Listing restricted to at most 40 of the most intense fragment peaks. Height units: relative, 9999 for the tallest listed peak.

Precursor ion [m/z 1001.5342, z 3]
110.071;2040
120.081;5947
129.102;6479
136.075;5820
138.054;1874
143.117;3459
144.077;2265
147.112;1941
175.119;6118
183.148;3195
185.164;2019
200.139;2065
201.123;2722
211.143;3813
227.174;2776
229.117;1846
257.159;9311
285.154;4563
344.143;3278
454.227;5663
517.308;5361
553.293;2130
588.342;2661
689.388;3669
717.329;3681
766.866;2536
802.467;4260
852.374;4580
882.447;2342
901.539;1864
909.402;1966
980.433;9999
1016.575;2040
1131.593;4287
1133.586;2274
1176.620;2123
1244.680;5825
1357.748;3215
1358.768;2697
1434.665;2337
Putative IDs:
1. DHGEGGSLVGAPLAGDVLIIDDVITAGTAIR | confident
Modifications: none
Error: +2.9 ppm
Intensity explained: 61%
Bond coverage: 15 of 30
Ion assignments:
175.119: y1
517.308: y5
588.342: y6
689.388: y7
802.467: y8
901.539: y9
1016.575: y10
1131.593: y11
1244.680: y12
1357.748: y13
852.374: b9
909.402: b10
980.433: b11
717.329: b16^2
766.866: b17^2
183.148: PL-CO internal
201.123: SL internal
211.143: PL internal
227.174: LI internal
229.117: ID internal
344.143: IDD internal
454.227: PLAGD internal
553.293: PLAGDV internal
110.071: imm. H

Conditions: The protease here was trypsin. Note that the data were acquired on Q Exactive HF with HCD fragmentation.